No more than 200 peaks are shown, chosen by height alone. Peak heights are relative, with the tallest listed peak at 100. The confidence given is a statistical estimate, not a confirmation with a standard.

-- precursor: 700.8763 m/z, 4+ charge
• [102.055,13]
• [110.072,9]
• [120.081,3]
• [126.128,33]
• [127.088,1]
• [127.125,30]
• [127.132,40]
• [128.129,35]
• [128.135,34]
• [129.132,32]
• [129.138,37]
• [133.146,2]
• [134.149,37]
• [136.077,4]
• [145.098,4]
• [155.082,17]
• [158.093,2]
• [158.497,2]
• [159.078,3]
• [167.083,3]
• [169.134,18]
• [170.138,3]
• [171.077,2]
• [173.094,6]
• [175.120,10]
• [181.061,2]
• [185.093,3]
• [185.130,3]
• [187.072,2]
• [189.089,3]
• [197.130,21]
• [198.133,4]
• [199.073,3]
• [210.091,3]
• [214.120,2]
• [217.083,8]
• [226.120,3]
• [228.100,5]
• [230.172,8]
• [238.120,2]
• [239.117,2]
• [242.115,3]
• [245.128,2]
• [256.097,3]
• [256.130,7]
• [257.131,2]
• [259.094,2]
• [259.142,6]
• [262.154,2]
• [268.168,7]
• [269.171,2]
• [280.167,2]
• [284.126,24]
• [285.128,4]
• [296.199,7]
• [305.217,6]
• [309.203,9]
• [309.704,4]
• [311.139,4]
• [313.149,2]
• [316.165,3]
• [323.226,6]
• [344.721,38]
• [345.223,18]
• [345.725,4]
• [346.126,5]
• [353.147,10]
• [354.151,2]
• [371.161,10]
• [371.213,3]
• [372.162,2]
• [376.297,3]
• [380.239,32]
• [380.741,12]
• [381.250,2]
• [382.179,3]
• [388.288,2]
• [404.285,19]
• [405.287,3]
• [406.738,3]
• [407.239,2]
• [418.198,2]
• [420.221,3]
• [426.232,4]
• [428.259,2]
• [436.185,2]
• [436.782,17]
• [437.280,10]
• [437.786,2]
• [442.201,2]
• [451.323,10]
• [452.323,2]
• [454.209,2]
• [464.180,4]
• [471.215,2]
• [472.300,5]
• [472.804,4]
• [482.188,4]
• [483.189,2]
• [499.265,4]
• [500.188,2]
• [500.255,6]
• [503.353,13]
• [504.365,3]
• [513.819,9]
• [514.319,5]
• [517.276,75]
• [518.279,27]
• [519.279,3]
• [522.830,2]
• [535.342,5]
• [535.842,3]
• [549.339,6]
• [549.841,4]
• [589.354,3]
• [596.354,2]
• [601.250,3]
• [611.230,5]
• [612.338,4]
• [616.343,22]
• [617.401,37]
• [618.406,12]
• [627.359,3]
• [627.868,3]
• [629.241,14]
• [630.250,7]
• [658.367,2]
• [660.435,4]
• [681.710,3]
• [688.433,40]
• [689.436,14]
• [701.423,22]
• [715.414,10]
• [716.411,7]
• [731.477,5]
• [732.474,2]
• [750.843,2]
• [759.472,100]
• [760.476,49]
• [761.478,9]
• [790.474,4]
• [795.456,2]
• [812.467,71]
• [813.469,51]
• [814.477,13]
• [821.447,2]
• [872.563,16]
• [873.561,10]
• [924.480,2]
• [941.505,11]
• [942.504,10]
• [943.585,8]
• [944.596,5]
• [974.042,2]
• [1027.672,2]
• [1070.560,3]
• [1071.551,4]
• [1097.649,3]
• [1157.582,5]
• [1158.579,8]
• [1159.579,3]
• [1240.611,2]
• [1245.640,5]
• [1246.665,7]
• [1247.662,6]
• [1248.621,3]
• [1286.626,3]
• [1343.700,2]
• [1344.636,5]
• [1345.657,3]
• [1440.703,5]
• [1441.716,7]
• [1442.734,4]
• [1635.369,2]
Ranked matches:
1. [TMTpro]-VVNAAIATASSAPGESEEPVVPSASR 99%
PTMs: a TMTpro tag on the N-terminus; Mass error: +6.6 ppm; Intensity explained: 72%; Cleavages seen: 19 of 25; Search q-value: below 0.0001; Observed mass: 2799.476 Da; Order not shown by the fragments: T8-A12, P13-G14, S23-A24
Annotated peaks:
175.120  y1+
262.154  y2+
420.221  y4+
517.276  y5+
259.142  y5++
616.343  y6+
715.414  y7+
812.467  y8+
406.738  y8++
941.505  y9+
1070.560  y10+
1157.582  y11+
1286.626  y12+
1440.703  y14+
404.285  b1+
503.353  b2+
617.401  b3+
688.433  b4+
759.472  b5+
872.563  b6+
943.585  b7+
158.093  y1-NH3+
245.128  y2-NH3+
316.165  y3-NH3+
499.265  y5-H2O+
924.480  y9-NH3+
660.435  a4+
731.477  a5+
127.088  int(PG-CO)
145.098  int(AT-CO)
155.082  int(PG)
159.078  int(AS)
167.083  int(PS-H2O)
169.134  int(PV-CO)
173.094  int(AT)
185.093  int(PS)
185.130  int(AI)
187.072  int(GE)
189.089  int(ES-CO)
197.130  int(PV)
199.073  int(ES-H2O)
214.120  int(VN)
217.083  int(ES)
226.120  int(APG)
238.120  int(SAP-H2O)
256.130  int(SAP)
259.094  int(EE)
284.126  int(PGE)
296.199  int(PVV)
346.126  int(ESE)
629.241  int(PGESEE)
102.055  imm(E)
305.217  intact tag
126.128  tag reporter
127.125  tag reporter
127.132  tag reporter
128.129  tag reporter
128.135  tag reporter
129.132  tag reporter
129.138  tag reporter
133.146  tag reporter
134.149  tag reporter
170.138  int(PV-CO) 13C
198.133  int(PV) 13C
257.131  int(SAP) 13C
285.128  int(PGE) 13C
405.287  b1+ 13C
407.239  y8++ 13C
518.279  y5+ 13C
519.279  y5+ 13C2
618.406  b3+ 13C
630.250  int(PGESEE) 13C
689.436  b4+ 13C
716.411  y7+ 13C
760.476  b5+ 13C
761.478  b5+ 13C2
813.469  y8+ 13C
814.477  y8+ 13C2
873.561  b6+ 13C
942.504  y9+ 13C
944.596  b7+ 13C
1441.716  y14+ 13C

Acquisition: Sample: Mus musculus. The sample: material: medial prefrontal cortex. Digested with trypsin. Acquisition was done on Orbitrap Fusion Lumos.